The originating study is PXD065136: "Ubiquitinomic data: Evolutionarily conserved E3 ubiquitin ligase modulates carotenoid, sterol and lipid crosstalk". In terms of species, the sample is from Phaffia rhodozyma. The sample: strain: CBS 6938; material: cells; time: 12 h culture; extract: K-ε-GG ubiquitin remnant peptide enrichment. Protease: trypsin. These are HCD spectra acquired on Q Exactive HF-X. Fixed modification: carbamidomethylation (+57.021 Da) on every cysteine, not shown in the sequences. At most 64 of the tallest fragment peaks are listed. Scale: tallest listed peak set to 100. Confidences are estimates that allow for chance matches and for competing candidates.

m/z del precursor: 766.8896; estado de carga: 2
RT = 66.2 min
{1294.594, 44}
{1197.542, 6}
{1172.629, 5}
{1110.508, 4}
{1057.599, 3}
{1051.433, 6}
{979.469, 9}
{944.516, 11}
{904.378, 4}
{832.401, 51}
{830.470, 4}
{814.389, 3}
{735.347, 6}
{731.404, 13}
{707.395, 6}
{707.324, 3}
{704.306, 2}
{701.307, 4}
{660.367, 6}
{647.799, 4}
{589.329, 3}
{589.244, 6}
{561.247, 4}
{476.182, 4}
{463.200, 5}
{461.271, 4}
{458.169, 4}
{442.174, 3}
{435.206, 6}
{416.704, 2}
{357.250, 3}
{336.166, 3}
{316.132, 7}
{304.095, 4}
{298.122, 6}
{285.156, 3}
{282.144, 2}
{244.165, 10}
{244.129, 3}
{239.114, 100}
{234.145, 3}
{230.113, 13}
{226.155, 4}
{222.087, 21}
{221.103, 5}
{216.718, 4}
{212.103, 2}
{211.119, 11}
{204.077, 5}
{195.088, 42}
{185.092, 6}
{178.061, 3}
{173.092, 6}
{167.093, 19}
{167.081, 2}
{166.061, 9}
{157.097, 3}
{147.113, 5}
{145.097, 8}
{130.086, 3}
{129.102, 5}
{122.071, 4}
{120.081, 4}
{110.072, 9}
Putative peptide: TAGMDINVAAQNLSK (99%)
Elemental formula: C63H109N19O23S | Monoisotopic mass: 1531.7664 Da | Matched intensity: 18% | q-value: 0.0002 | Protein match: Dcp2-domain-containing protein (A0A0F7SIH0) | Position in protein: 593-607 | Precursor neutral mass: 1531.765 Da
Labelled peaks:
{1294.594, 44} [unassigned]
{1197.542, 6} [unassigned]
{1172.629, 5} [y11]
{1110.508, 4} [unassigned]
{1057.599, 3} [y10]
{1051.433, 6} [unassigned]
{979.469, 9} [unassigned]
{944.516, 11} [y9]
{904.378, 4} [unassigned]
{832.401, 51} [unassigned]
{830.470, 4} [y8]
{814.389, 3} [unassigned]
{735.347, 6} [unassigned]
{731.404, 13} [y7]
{707.395, 6} [unassigned]
{707.324, 3} [unassigned]
{704.306, 2} [unassigned]
{701.307, 4} [unassigned]
{660.367, 6} [y6]
{647.799, 4} [unassigned]
{589.329, 3} [y5]
{589.244, 6} [unassigned]
{561.247, 4} [unassigned]
{476.182, 4} [b5]
{463.200, 5} [unassigned]
{461.271, 4} [y4]
{458.169, 4} [b5-H2O]
{442.174, 3} [unassigned]
{435.206, 6} [unassigned]
{416.704, 2} [unassigned]
{357.250, 3} [unassigned]
{336.166, 3} [unassigned]
{316.132, 7} [unassigned]
{304.095, 4} [unassigned]
{298.122, 6} [unassigned]
{285.156, 3} [unassigned]
{282.144, 2} [unassigned]
{244.165, 10} [unassigned]
{244.129, 3} [unassigned]
{239.114, 100} [unassigned]
{234.145, 3} [y2]
{230.113, 13} [b3]
{226.155, 4} [unassigned]
{222.087, 21} [unassigned]
{221.103, 5} [unassigned]
{216.718, 4} [unassigned]
{212.103, 2} [b3-H2O]
{211.119, 11} [unassigned]
{204.077, 5} [unassigned]
{195.088, 42} [unassigned]
{185.092, 6} [unassigned]
{178.061, 3} [unassigned]
{173.092, 6} [b2]
{167.093, 19} [unassigned]
{167.081, 2} [unassigned]
{166.061, 9} [unassigned]
{157.097, 3} [unassigned]
{147.113, 5} [y1]
{145.097, 8} [a2]
{130.086, 3} [y1-NH3]
{129.102, 5} [y1-H2O]
{122.071, 4} [unassigned]
{120.081, 4} [unassigned]
{110.072, 9} [unassigned]
Further peaks fit a co-eluting peptide: THPSMFPPSCFPK, 2+, precursor 766.86. Ions: b2 239.114, y2 244.165, b3 336.166, b6 701.307, y6 735.347, y7 832.401, y8 979.469, y9 1110.508, y10 1197.542, y11 1294.594